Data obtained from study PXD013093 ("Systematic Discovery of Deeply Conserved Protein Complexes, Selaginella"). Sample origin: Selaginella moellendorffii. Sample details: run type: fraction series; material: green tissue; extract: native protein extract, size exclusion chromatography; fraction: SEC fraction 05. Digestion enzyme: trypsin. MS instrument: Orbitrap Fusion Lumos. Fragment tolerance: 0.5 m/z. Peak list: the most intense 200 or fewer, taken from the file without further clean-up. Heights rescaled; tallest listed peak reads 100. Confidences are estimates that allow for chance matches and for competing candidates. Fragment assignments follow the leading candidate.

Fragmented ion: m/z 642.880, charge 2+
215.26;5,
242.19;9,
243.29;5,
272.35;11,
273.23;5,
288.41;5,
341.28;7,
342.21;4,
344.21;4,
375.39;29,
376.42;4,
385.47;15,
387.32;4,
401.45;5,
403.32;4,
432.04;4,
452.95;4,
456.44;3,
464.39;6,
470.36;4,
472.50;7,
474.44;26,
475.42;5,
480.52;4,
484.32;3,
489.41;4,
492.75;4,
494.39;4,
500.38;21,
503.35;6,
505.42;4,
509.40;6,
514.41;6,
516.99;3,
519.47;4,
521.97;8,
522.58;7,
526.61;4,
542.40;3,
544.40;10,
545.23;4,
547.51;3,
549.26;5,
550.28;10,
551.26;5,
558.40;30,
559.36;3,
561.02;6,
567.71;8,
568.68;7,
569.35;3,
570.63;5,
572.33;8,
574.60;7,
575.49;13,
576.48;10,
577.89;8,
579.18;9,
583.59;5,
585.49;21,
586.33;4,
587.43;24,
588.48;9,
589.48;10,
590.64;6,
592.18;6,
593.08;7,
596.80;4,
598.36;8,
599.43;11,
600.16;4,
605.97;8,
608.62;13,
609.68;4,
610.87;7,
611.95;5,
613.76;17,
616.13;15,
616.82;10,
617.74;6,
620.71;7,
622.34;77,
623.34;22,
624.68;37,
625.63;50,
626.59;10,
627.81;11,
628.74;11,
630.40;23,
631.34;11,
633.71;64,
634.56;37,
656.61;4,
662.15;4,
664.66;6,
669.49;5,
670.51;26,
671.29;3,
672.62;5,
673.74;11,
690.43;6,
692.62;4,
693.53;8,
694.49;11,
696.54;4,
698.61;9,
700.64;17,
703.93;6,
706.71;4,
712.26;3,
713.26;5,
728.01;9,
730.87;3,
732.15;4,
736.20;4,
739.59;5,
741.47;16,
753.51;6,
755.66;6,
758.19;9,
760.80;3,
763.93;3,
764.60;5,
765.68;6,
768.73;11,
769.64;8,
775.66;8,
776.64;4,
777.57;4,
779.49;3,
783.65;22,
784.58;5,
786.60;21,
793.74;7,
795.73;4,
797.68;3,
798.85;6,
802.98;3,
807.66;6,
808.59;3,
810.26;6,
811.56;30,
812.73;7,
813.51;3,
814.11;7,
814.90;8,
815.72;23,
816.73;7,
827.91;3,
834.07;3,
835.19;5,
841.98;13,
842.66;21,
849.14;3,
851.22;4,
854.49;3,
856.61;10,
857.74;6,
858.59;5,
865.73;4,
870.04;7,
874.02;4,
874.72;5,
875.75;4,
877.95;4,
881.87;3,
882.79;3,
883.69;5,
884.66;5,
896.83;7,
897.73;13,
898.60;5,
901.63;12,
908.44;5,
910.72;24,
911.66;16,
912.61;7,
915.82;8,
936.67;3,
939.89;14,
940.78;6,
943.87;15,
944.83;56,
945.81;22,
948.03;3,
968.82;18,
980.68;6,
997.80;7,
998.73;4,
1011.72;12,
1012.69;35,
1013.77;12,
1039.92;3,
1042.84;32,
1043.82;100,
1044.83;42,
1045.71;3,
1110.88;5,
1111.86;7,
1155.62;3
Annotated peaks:
ion	m/z
y9	1043.82
prec-H2O++	633.71
y8	944.83
y9 13C	1044.83
b7	811.56
y3	375.39
y4	474.44
y5	587.43
b8	910.72
y7	815.72
a7	783.65
y8 13C	945.81
b5	585.49
y6	700.64
b8 13C	911.66
b2	242.19
y5 13C	588.48
b6	698.61
b7 13C	812.73
b9	997.80
y7 13C	816.73
b9-NH3	980.68
y4 13C	475.42
b10	1110.88
y2	288.41
y3 13C	376.42
b5 13C	586.33
b4	470.36
b9 13C	998.73
y7-H2O	797.68
Best hit: LQVEDLIVSLR, probability 0.99
Mods: none
Molecular formula: C57H101N15O18
Cleavages seen: 9 of 10
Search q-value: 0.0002
Order not fixed by the main ion series: L1-Q2